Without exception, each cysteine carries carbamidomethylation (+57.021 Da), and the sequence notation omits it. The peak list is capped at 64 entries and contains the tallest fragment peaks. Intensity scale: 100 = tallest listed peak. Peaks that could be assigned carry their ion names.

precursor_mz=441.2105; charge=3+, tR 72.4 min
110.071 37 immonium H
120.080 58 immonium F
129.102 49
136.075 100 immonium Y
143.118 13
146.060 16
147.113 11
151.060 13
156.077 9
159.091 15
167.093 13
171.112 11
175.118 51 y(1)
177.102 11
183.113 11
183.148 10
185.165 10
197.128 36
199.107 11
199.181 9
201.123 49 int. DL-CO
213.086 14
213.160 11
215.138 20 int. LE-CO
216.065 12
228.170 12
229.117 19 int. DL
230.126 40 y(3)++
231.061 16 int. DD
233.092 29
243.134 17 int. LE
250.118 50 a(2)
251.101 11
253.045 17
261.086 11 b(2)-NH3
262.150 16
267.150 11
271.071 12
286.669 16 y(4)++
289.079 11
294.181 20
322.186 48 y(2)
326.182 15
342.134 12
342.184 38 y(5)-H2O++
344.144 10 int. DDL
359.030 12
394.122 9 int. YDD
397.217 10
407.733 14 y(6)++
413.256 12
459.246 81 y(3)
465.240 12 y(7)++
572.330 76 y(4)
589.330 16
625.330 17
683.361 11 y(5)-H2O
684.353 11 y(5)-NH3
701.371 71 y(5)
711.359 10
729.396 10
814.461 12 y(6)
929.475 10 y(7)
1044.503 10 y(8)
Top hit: NYDDLEIHFR
Confidence: 0.99
Alternatives: none close
Molecular formula: C59H84N16O19 | Monoisotopic mass: 1320.6099 Da | Intensity explained: 63% | Backbone bonds with an ion: 8 of 9 | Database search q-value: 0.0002 | Neutral mass: 1320.610 Da | Order taken from the database: N1-Y2

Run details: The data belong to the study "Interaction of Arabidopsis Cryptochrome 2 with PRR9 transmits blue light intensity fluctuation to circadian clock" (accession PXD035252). This one is from Arabidopsis thaliana. Experimental condition: genotype: PRR9:PRR9-GFP transgenic; material: seedlings; treatment: blue light 40 µmol m-2 s-1; time: 5 h blue light from ZT0 (ZT5); medium: MS medium with 3% sucrose; extract: GFP-Trap immunoprecipitation of PRR9-GFP, on-bead trypsin digest. The sample was digested using trypsin. Spectra were acquired by HCD fragmentation; the instrument was Orbitrap Fusion Lumos.